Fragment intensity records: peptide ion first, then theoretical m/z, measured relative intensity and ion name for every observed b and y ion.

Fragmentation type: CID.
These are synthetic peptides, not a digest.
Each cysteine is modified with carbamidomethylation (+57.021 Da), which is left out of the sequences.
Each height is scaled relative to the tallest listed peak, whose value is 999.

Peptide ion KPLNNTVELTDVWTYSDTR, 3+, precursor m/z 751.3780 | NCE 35
moz 276.167; ab 160; id y(2) / moz 391.194; ab 150; id y(3) / moz 448.745; ab 10; id b(8)²⁺ / moz 464.712; ab 70; id y(7)²⁺ / moz 478.226; ab 280; id y(4)
moz 505.287; ab 80; id b(9)²⁺ / moz 514.246; ab 50; id y(8)²⁺ / moz 555.811; ab 70; id b(10)²⁺ / moz 567.325; ab 20; id b(5) / moz 571.759; ab 20; id y(9)²⁺
moz 613.325; ab 529; id b(11)²⁺ / moz 622.283; ab 90; id y(10)²⁺ / moz 641.289; ab 629; id y(5) / moz 662.859; ab 869; id b(12)²⁺ / moz 668.373; ab 20; id b(6)
moz 678.825; ab 60; id y(11)²⁺ / moz 742.337; ab 939; id y(6) / moz 743.346; ab 280; id y(12)²⁺ / moz 755.899; ab 30; id b(13)²⁺ / moz 767.441; ab 60; id b(7)
moz 792.881; ab 70; id y(13)²⁺ / moz 806.422; ab 410; id b(14)²⁺ / moz 843.404; ab 30; id y(14)²⁺ / moz 887.954; ab 300; id b(15)²⁺ / moz 896.484; ab 50; id b(8)
moz 900.426; ab 40; id y(15)²⁺ / moz 928.416; ab 999; id y(7) / moz 931.470; ab 340; id b(16)²⁺ / moz 988.984; ab 260; id b(17)²⁺ / moz 1009.568; ab 70; id b(9)
moz 1027.484; ab 120; id y(8) / moz 1039.507; ab 130; id b(18)²⁺ / moz 1062.516; ab 20; id y(18)²⁺ / moz 1110.615; ab 60; id b(10) / moz 1142.511; ab 80; id y(9)
moz 1225.642; ab 70; id b(11) / moz 1243.559; ab 30; id y(10) / moz 1324.711; ab 90; id b(12) / moz 1356.643; ab 20; id y(11) / moz 1485.686; ab 10; id y(12)

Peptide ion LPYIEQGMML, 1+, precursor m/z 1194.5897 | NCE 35
moz 374.207; ab 70; id b(3) / moz 487.292; ab 40; id b(4) / moz 579.263; ab 50; id y(5) / moz 616.334; ab 150; id b(5) / moz 708.305; ab 70; id y(6)
moz 744.393; ab 240; id b(6) / moz 801.414; ab 170; id b(7) / moz 821.390; ab 60; id y(7) / moz 932.455; ab 679; id b(8) / moz 984.453; ab 30; id y(8)
moz 1063.495; ab 999; id b(9) / moz 1081.506; ab 140; id y(9)

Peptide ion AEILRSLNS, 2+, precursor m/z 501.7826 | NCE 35
moz 201.087; ab 285; id b(2) / moz 220.093; ab 250; id y(2) / moz 288.659; ab 36; id y(5)²⁺ / moz 314.171; ab 196; id b(3) / moz 333.177; ab 36; id y(3)
moz 392.240; ab 89; id b(7)²⁺ / moz 401.743; ab 535; id y(7)²⁺ / moz 420.209; ab 107; id y(4) / moz 427.255; ab 214; id b(4) / moz 449.261; ab 999; id b(8)²⁺
moz 466.264; ab 178; id y(8)²⁺ / moz 576.310; ab 250; id y(5) / moz 583.356; ab 214; id b(5) / moz 670.388; ab 89; id b(6) / moz 689.394; ab 410; id y(6)
moz 783.472; ab 624; id b(7) / moz 802.478; ab 428; id y(7) / moz 897.515; ab 36; id b(8)

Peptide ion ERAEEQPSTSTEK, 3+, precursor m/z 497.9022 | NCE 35
moz 276.155; ab 10; id y(2) / moz 286.151; ab 20; id b(2) / moz 308.140; ab 50; id b(5)²⁺ / moz 357.188; ab 40; id b(3) / moz 372.170; ab 639; id b(6)²⁺
moz 375.187; ab 879; id y(7)²⁺ / moz 377.203; ab 20; id y(3) / moz 420.696; ab 40; id b(7)²⁺ / moz 439.217; ab 50; id y(8)²⁺ / moz 464.235; ab 130; id y(4)
moz 486.231; ab 999; id b(4) / moz 514.736; ab 20; id b(9)²⁺ / moz 565.283; ab 90; id y(5) / moz 568.259; ab 10; id y(10)²⁺ / moz 615.273; ab 140; id b(5)
moz 652.315; ab 70; id y(6) / moz 673.297; ab 20; id b(12)²⁺ / moz 681.828; ab 10; id y(12)²⁺ / moz 743.332; ab 569; id b(6) / moz 749.368; ab 989; id y(7)

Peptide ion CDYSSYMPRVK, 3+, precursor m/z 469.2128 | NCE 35
moz 147.113; ab 20; id y(1) / moz 250.171; ab 160; id y(4)²⁺ / moz 276.065; ab 150; id b(2) / moz 315.691; ab 110; id y(5)²⁺ / moz 397.223; ab 110; id y(6)²⁺
moz 402.282; ab 30; id y(3) / moz 439.128; ab 120; id b(3) / moz 440.739; ab 400; id y(7)²⁺ / moz 484.255; ab 310; id y(8)²⁺ / moz 499.335; ab 999; id y(4)
moz 526.160; ab 20; id b(4) / moz 565.787; ab 999; id y(9)²⁺ / moz 580.729; ab 50; id b(9)²⁺ / moz 613.192; ab 70; id b(5) / moz 623.300; ab 290; id y(10)²⁺
moz 630.376; ab 240; id y(5) / moz 776.256; ab 180; id b(6) / moz 793.439; ab 30; id y(6) / moz 880.471; ab 20; id y(7) / moz 907.296; ab 10; id b(7)

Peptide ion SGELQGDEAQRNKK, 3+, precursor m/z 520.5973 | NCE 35
moz 274.103; ab 170; id b(3) / moz 275.208; ab 30; id y(2) / moz 372.727; ab 40; id y(6)²⁺ / moz 387.187; ab 120; id b(4) / moz 437.249; ab 160; id y(7)²⁺
moz 494.762; ab 40; id y(8)²⁺ / moz 515.246; ab 100; id b(5) / moz 523.273; ab 20; id y(9)²⁺ / moz 587.302; ab 440; id y(10)²⁺ / moz 643.844; ab 999; id y(11)²⁺
moz 673.410; ab 10; id y(5) / moz 687.294; ab 40; id b(7) / moz 707.339; ab 30; id b(13)²⁺ / moz 708.365; ab 400; id y(12)²⁺ / moz 736.876; ab 150; id y(13)²⁺

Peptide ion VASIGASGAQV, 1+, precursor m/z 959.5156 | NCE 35
moz 461.235; ab 170; id y(5) / moz 499.287; ab 60; id b(6) / moz 532.273; ab 130; id y(6) / moz 586.320; ab 80; id b(7) / moz 589.294; ab 480; id y(7)
moz 643.341; ab 90; id b(8) / moz 702.378; ab 180; id y(8) / moz 714.378; ab 440; id b(9) / moz 789.410; ab 490; id y(9) / moz 842.437; ab 999; id b(10)
moz 860.447; ab 100; id y(10)

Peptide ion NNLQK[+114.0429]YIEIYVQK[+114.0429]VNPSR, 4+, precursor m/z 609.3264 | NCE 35
moz 175.119; ab 10; id y(1) / moz 229.093; ab 90; id b(2) / moz 237.127; ab 10; id y(4)²⁺ / moz 262.151; ab 30; id y(2) / moz 272.156; ab 10; id y(6)³⁺
moz 286.661; ab 20; id y(5)²⁺ / moz 314.842; ab 20; id y(7)³⁺ / moz 342.177; ab 160; id b(3) / moz 347.865; ab 10; id y(8)³⁺ / moz 356.690; ab 50; id b(5)²⁺
moz 359.204; ab 270; id y(3) / moz 402.219; ab 50; id y(9)³⁺ / moz 407.730; ab 90; id y(6)²⁺ / moz 438.222; ab 70; id b(6)²⁺ / moz 439.914; ab 50; id y(10)³⁺
moz 470.236; ab 140; id b(4) / moz 471.759; ab 240; id y(7)²⁺ / moz 473.247; ab 400; id y(4) / moz 482.928; ab 60; id y(11)³⁺ / moz 494.764; ab 220; id b(7)²⁺
moz 521.294; ab 420; id y(8)²⁺ / moz 559.285; ab 330; id b(8)²⁺ / moz 572.315; ab 90; id y(5) / moz 574.977; ab 130; id y(13)³⁺ / moz 602.825; ab 80; id y(9)²⁺
moz 615.828; ab 120; id b(9)²⁺ / moz 621.664; ab 100; id b(13)³⁺ / moz 654.686; ab 60; id b(14)³⁺ / moz 655.690; ab 170; id y(14)³⁺ / moz 659.367; ab 420; id y(10)²⁺
moz 692.701; ab 270; id b(15)³⁺ / moz 697.359; ab 220; id b(10)²⁺ / moz 698.376; ab 220; id y(15)³⁺ / moz 712.374; ab 130; id b(5) / moz 723.889; ab 999; id y(11)²⁺
moz 725.052; ab 220; id b(16)³⁺ / moz 736.071; ab 519; id y(16)³⁺ / moz 746.893; ab 110; id b(11)²⁺ / moz 774.085; ab 160; id y(17)³⁺ / moz 780.431; ab 280; id y(12)²⁺
moz 810.923; ab 60; id b(12)²⁺ / moz 814.453; ab 120; id y(6) / moz 861.962; ab 110; id y(13)²⁺ / moz 875.437; ab 110; id b(6) / moz 931.992; ab 130; id b(13)²⁺
moz 942.512; ab 60; id y(7) / moz 981.526; ab 30; id b(14)²⁺ / moz 988.521; ab 70; id b(7) / moz 1038.547; ab 10; id b(15)²⁺ / moz 1041.580; ab 20; id y(8)
moz 1047.061; ab 10; id y(15)²⁺ / moz 1087.074; ab 10; id b(16)²⁺ / moz 1117.564; ab 40; id b(8)